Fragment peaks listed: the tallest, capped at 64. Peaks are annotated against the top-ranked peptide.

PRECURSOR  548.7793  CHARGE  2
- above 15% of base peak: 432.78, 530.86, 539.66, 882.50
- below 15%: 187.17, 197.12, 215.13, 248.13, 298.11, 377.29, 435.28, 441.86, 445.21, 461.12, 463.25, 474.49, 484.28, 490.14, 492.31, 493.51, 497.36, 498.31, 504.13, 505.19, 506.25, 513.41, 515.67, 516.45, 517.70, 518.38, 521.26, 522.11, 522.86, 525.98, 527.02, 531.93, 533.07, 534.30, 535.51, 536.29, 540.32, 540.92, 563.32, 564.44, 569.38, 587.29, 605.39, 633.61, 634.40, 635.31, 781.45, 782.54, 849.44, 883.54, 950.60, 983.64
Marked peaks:
215.13,b2
248.13,y2
298.11,b3-H2O
432.78,y8-H2O++
441.86,y8++
445.21,b4-H2O
492.31,y4
516.45,b5-H2O
534.30,b5
539.66,precursor-H2O++
563.32,y5
564.44,y5 isotope
587.29,b6-H2O
605.39,b6
634.40,y6
635.31,y6 isotope
781.45,y7
782.54,y7 isotope
849.44,b8
882.50,y8
883.54,y8 isotope
Best match: LTTFAAN(deam)ETK, very high
Formula: C48H77N11O18; Precursor mass error: -0.7 ppm; Bond coverage: 6 of 9; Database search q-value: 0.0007; Protein match: Ig-like domain (Group 3) (SAMN02745229_03264, A0A1M6C3D4); Position in protein: 986-995; Protein's organism: Butyrivibrio fibrisolvens; Measured neutral mass: 1095.544 Da; Order not shown by the fragments: L1-T2, N7-E8, T9-K10

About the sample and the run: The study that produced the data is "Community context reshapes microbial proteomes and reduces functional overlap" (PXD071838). Pellets sonicated, supernatant proteins enriched with StrataClean beads; SDS-PAGE lanes cut and in-gel digested (pairwise pellets: S-Trap plus basic pH RP fractionation). C18 nanoLC 100 min gradient, CID on LTQ Orbitrap, Orbitrap Velos Pro or Orbitrap Elite. The digesting enzyme was trypsin. Precursor fragmentation: CID. MS2 resolution: low (0.5 m/z tolerance).